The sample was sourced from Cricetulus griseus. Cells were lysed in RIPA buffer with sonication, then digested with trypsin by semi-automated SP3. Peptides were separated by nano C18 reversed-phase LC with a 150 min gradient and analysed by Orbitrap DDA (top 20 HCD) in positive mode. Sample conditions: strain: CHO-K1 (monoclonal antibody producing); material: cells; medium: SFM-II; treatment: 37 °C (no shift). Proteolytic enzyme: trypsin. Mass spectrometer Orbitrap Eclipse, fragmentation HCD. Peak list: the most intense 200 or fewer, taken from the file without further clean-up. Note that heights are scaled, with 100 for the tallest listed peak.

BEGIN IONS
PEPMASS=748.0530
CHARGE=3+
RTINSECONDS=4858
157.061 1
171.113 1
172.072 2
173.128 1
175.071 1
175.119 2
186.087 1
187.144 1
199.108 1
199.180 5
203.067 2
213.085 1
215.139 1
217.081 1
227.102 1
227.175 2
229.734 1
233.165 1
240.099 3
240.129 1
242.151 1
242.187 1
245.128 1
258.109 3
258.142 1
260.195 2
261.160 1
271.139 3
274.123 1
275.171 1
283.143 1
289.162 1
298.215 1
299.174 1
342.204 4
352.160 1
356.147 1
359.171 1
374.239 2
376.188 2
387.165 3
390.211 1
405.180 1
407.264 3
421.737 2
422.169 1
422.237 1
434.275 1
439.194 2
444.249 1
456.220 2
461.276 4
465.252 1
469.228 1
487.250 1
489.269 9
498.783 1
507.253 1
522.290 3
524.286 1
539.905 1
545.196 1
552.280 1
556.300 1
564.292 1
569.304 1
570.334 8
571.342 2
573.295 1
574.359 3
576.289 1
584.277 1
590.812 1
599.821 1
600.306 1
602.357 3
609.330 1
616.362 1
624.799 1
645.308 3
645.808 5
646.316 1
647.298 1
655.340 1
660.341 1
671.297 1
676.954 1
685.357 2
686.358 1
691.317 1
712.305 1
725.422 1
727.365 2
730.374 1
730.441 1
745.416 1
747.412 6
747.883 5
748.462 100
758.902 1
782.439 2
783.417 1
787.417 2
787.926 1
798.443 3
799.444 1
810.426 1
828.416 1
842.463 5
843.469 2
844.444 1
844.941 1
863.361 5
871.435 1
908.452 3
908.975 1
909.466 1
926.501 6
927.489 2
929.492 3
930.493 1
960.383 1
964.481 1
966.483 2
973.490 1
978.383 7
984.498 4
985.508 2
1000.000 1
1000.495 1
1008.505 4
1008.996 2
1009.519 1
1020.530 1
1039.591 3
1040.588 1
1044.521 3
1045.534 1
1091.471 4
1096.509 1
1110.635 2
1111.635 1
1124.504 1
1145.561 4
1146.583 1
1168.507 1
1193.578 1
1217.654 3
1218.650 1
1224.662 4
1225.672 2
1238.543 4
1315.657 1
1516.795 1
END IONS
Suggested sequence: SDPDKLATVGITDSPEEIVQK
ID confidence: 0.99
Mods: none; Elemental formula: C96H160N24O37; Monoisotopic mass: 2241.1376 Da; Mass error: -0.2 ppm; Matched intensity: 13%; Observed mass: 2241.137 Da; Order taken from the database: S1-D2, P3-A7, E17-I18, Q20-K21
Peaks accounted for:
m/z 275.171: y2
m/z 374.239: y3
m/z 616.362: y5
m/z 745.416: y6
m/z 842.463: y7
m/z 421.737: y7++
m/z 929.492: y8
m/z 465.252: y8++
m/z 1044.521: y9
m/z 1145.561: y10
m/z 573.295: y10++
m/z 1315.657: y12
m/z 1020.530: y19++
m/z 203.067: b2
m/z 727.365: b7
m/z 828.416: b8
m/z 927.489: b9
m/z 984.498: b10
m/z 599.821: b12++
m/z 258.142: y2-NH3
m/z 564.292: y10-H2O++
m/z 966.483: b10-H2O
m/z 590.812: b12-H2O++
m/z 175.071: a2
m/z 422.237: y7++ isotope
m/z 843.469: y7 isotope
m/z 930.493: y8 isotope
m/z 985.508: b10 isotope